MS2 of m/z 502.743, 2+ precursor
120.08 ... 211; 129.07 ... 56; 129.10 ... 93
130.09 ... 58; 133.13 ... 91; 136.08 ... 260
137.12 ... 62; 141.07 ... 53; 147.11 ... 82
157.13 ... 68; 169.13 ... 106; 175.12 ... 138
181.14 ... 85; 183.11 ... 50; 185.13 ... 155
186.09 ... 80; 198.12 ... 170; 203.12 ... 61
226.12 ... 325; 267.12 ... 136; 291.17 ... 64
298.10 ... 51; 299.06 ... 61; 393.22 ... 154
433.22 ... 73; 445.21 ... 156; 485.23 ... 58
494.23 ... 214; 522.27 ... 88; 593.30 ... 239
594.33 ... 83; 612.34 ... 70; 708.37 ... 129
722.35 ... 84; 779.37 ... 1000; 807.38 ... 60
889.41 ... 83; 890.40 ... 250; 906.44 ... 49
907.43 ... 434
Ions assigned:
120.08 Imm-F
175.12 y1
186.09 QG internal
198.12 a2
226.12 b2
393.22 y3
445.21 y8-H2O++
494.23 precursor-NH3++
522.27 y4
593.30 y5
722.35 y6
779.37 y7
889.41 y8-H2O
890.40 y8-NH3
907.43 y8
Call: PQGEAEFAR
Assignment confidence: 99%
Formula: C43H65N13O15
Monoisotopic mass: 1003.4723 Da
Explained intensity: 63%
Bond coverage: 7 of 8
Source protein: Alpha-actinin-1 (ACTN1, P12814)
Protein's organism: Homo sapiens
Precursor neutral mass: 1003.471 Da

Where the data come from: Organism(s): Homo sapiens. Sample details: material: cells; time: 8 h chase. The spectra were recorded with HCD fragmentation.